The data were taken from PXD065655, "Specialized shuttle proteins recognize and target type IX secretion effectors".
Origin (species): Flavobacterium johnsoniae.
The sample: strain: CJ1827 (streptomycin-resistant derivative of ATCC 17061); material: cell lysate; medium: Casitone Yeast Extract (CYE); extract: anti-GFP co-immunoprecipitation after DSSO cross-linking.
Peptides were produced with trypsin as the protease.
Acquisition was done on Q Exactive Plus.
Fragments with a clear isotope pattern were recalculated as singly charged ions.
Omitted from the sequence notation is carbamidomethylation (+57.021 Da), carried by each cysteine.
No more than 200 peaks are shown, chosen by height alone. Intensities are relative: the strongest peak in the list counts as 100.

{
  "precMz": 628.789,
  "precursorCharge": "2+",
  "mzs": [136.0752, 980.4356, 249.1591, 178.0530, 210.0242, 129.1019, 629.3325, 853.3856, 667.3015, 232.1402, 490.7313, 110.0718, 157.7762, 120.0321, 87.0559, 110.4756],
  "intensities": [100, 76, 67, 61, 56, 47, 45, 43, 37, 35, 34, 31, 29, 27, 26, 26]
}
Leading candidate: AANFWGYGGEGK
Confidence in the match: possible, 60%
Other candidates: other - possible, 40%
Precursor neutral mass: 1255.563 Da
Ions assigned: imm(Y) 136.0752; y1-H2O 129.1019; y8 853.3856; y7 667.3015; imm(N) 87.0559